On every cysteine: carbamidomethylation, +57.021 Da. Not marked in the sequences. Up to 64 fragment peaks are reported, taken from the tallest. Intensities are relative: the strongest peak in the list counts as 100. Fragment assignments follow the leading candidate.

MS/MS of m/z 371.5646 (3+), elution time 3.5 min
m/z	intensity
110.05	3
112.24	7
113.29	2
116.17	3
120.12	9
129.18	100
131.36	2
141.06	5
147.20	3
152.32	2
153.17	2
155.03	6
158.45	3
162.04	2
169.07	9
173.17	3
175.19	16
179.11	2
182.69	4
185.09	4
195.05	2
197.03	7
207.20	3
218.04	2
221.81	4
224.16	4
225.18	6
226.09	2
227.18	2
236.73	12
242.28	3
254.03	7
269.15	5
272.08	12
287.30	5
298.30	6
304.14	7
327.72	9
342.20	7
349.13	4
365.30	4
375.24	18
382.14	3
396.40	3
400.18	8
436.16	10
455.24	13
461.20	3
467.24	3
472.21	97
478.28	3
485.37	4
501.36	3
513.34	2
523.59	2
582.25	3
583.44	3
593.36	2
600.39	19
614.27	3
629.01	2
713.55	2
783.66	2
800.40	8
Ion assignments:
175.19,y1 +R
304.14,y2 +E
375.24,y3 +A
472.21,y4 +P
236.73,y4++
600.39,y5 +K
800.40,y7 +SL
436.16,y8++ +A
242.28,b2 +KL
400.18,b4 +AS
513.34,b5 +L
455.24,y4-NH3
224.16,b2-H2O
225.18,b2-NH3
Peptide matches:
1. KLASLKPAER | 0.99
Modifications: none | Calculated monoisotopic mass: 1111.6713 Da | Mass error: +0.6 ppm | Explained intensity: 43% | Bonds covered: 8 of 9 | Measured neutral mass: 1111.672 Da | Stretches of unproven order: K1-L2

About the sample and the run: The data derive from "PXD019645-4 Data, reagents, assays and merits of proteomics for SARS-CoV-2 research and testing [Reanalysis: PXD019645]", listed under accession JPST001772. Cell lysates digested, fractionated, analysed by LC-MS/MS on an Orbitrap Fusion Lumos. Digestion of the proteins employed trypsin. Tandem mass spectra were obtained on Orbitrap Fusion Lumos. Low-resolution MS/MS; allow 0.5 m/z on fragment masses.